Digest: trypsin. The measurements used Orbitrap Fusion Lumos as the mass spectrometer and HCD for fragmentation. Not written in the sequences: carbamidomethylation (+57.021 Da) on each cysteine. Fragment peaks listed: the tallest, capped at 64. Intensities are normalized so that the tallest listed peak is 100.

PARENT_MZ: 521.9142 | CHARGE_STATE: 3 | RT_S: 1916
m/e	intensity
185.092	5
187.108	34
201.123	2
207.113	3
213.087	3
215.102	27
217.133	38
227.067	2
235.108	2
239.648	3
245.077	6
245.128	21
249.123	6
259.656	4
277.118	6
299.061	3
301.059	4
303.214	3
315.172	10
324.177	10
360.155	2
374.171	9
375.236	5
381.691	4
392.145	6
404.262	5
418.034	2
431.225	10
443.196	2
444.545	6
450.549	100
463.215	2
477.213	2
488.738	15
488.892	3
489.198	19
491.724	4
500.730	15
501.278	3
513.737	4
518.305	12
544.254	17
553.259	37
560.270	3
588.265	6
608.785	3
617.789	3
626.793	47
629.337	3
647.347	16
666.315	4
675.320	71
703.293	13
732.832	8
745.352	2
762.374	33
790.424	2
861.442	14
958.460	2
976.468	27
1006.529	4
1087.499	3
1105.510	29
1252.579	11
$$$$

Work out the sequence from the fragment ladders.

The precursor ion (m/z 521.9142, charge 3+) has a neutral mass of 1562.721 Da.

From the C-terminus, the y series, with water plus one proton (19.018) as its origin:
y2 303.214: +284.196 = a gap that could be K + R
y3 404.262: +101.048 = T
y4 518.305: +114.043 = N
y5 647.347: +129.042 = E
y6 762.374: +115.027 = D
y7 861.442: +99.068 = V
y8 976.468: +115.026 = D
y9 1105.510: +129.042 = E
y10 1252.579: +147.069 = F
From the final y ion to the full peptide (MH+): 311.15 = a gap of unknown composition

b ladder as read from the N-terminus, with a proton (1.007) as the base:
b2 215.102: +214.095 = a gap that could be D + V
b? 588.265: +373.163 = a gap of unknown composition
b? 703.293: +115.028 = D

From b 215.102, y 1252.579 and the neutral mass: 97.05 = P

Partial sequence: (214.095 Da)PFEDVDENT(284.196 Da).

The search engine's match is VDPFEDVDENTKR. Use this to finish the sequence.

214.095: VD, 214.095 by calculation
284.196: KR, 284.196 by calculation
Total: 1562.721 Da calculated, 1562.721 Da from the precursor.

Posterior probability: 99%
Annotation: 185.092 = int DP-CO, 187.108 = a2, 213.087 = int DP, 215.102 = b2, 217.133 = int PF-CO, 227.067 = int ED-H2O, 245.077 = int ED, 245.128 = int PF, 249.123 = int FE-CO, 259.656 = y4^2, 277.118 = int FE, 303.214 = y2, 315.172 = y5-H2O^2, 324.177 = y5^2, 360.155 = int DPF, 374.171 = int PFE, 381.691 = y6^2, 392.145 = int FED, 404.262 = y3, 431.225 = y7^2, 450.549 = y11^3, 488.738 = y8^2, 488.892 = y12^3, 489.198 = int DPFE, 501.278 = y4-NH3, 518.305 = y4, 544.254 = y9-H2O^2, 553.259 = y9^2, 560.270 = a5, 588.265 = b5, 617.789 = y10-H2O^2, 626.793 = y10^2, 629.337 = y5-H2O, 647.347 = y5, 666.315 = y11-H2O^2, 675.320 = y11^2, 703.293 = b6, 732.832 = y12^2, 745.352 = y6-NH3, 762.374 = y6, 861.442 = y7, 958.460 = y8-H2O, 976.468 = y8, 1087.499 = y9-H2O, 1105.510 = y9, 1252.579 = y10